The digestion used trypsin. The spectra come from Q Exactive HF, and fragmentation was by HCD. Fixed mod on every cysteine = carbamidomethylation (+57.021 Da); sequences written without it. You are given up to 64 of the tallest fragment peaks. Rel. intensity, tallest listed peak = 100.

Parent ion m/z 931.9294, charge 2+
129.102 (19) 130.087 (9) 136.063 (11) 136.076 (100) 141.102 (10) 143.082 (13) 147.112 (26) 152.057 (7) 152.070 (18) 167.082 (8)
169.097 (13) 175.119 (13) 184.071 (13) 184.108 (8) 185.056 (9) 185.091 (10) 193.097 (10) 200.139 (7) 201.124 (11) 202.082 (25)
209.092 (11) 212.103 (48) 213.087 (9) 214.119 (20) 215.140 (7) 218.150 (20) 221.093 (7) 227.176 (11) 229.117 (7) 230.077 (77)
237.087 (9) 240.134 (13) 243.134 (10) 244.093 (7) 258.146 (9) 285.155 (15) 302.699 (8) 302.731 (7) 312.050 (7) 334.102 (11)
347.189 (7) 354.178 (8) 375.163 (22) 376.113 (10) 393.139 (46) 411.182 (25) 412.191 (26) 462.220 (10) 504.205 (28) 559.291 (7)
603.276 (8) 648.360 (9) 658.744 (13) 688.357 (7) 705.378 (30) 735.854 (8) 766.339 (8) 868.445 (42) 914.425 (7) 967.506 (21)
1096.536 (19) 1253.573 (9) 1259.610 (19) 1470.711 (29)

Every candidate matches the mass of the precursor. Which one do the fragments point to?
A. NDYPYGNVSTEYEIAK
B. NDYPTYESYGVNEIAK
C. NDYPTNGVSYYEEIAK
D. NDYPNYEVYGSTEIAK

Answer: D
Matching b and y ions: 6 for A, 6 for B, 6 for C and 12 for D.

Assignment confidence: 0.99
Assignments: y1 (147.112) | y2 (218.150) | y6 (648.360) | y7 (705.378) | y8 (868.445) | y9 (967.506) | y10 (1096.536) | y11 (1259.610) | y13 (1470.711) | y13^2 (735.854) | b2 (230.077) | b3 (393.139) | y1-H2O (129.102) | y1-NH3 (130.087) | y2-H2O (200.139) | y2-NH3 (201.124) | y7-NH3 (688.357) | b3-NH3 (376.113) | a2 (202.082) | PN-CO internal (184.108) | YG-CO internal (193.097) | PN internal (212.103) | EI-CO internal (215.140) | YG internal (221.093) | EV internal (229.117) | EI internal (243.134) | YPN internal (375.163) | PNYE internal (504.205) | PNYEV internal (603.276) | PNYEVY internal (766.339) | immonium Y (136.076)